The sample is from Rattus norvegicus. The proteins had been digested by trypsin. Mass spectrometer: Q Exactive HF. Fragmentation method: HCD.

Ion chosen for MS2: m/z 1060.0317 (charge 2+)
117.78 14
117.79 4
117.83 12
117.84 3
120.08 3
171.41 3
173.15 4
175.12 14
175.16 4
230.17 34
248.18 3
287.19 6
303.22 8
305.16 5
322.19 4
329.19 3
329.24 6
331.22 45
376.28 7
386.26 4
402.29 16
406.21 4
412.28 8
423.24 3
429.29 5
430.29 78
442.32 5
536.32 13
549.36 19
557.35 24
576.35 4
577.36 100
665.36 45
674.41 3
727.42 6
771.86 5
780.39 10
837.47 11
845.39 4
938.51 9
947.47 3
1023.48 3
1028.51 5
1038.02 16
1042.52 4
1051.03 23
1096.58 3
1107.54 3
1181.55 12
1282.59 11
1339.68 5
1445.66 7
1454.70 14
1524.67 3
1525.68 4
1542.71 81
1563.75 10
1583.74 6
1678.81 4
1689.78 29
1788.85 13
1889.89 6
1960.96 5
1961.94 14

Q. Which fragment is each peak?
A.
- F immonium, 120.08
- y1+, 175.12
- intact tag, 230.17
- a1+, 303.22
- y2-NH3+, 305.16
- y2+, 322.19
- b1+, 331.22
- a2+, 402.29
- y3-NH3+, 406.21
- b2-H2O+, 412.28
- y3+, 423.24
- b2+, 430.29
- y4+, 536.32
- a3+, 549.36
- b3+, 577.36
- y5+, 665.36
- b4+, 674.41
- y13++, 771.86
- y6+, 780.39
- b5+, 837.47
- y14++, 845.39
- b6+, 938.51
- y8+, 1023.48
- p-H2O++, 1051.03
- y10+, 1181.55
- y11+, 1282.59
- b10+, 1339.68
- y12+, 1445.66
- b11+, 1454.70
- y13-NH3+, 1525.68
- y13+, 1542.71
- b12+, 1583.74
- b13-H2O+, 1678.81
- y14+, 1689.78
- y15+, 1788.85

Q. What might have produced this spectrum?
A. (+229.16)-TVFPYTGTNEDELTFR
Match confidence: very strong, 99%

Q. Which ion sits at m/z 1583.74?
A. m/z 1583.74: b12+, the first 12 residues (TVFPYTGTNEDE), charge 1+.